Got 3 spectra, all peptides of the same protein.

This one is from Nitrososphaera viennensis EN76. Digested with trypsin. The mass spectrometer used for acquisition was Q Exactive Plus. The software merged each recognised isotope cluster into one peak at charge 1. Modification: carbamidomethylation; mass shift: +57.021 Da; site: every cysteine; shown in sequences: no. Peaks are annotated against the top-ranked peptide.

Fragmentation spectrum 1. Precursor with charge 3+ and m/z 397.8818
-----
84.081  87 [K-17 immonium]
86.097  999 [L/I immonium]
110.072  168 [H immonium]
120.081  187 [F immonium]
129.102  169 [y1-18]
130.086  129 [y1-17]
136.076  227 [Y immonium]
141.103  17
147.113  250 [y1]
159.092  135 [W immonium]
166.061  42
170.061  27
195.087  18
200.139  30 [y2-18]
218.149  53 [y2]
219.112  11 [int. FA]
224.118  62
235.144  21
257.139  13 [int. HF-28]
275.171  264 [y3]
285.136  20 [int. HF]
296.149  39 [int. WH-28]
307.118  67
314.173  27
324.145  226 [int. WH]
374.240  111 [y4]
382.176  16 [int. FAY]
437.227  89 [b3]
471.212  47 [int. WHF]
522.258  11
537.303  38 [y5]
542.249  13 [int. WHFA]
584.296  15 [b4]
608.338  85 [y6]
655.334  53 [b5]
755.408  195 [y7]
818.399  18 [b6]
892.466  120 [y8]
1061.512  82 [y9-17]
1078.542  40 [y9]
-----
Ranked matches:
* IWHFAYVGAK (prob. 0.99)

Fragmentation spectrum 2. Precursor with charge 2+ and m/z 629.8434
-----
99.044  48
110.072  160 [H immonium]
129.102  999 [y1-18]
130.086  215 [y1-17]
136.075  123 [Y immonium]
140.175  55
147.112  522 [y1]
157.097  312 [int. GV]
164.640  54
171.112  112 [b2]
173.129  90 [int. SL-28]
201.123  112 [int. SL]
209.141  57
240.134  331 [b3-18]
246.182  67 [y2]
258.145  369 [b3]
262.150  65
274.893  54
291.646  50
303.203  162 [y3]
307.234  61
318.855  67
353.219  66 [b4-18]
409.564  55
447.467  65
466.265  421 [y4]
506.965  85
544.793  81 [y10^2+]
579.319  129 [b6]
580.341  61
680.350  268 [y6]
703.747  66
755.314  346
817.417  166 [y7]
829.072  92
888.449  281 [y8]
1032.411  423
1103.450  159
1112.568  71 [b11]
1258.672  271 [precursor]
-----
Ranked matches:
* IGSLAHVDYGVK (prob. 0.99)

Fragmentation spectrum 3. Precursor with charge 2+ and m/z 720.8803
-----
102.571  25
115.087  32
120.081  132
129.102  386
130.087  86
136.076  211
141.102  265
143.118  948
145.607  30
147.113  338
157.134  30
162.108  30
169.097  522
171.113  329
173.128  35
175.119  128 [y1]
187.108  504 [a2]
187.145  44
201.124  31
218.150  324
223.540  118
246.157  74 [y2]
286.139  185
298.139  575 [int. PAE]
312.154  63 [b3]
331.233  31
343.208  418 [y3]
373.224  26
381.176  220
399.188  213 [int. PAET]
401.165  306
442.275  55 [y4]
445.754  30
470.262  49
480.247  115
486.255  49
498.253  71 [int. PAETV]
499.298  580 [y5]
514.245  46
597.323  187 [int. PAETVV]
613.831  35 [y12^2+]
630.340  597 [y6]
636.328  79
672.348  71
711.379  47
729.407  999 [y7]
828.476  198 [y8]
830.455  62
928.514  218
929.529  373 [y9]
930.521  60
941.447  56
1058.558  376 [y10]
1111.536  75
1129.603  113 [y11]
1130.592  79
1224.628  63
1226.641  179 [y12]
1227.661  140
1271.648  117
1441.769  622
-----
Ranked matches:
* DVPAETVVMGVPAR (prob. 0.99)

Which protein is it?
Putative acetyltransferase (NVIE_007620, A0A060HN42).

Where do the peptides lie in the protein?
IWHFAYVGAK (30-39), IGSLAHVDYGVK (48-59), DVPAETVVMGVPAR (139-152).

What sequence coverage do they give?
That is 36 of 172 residues, so 21%.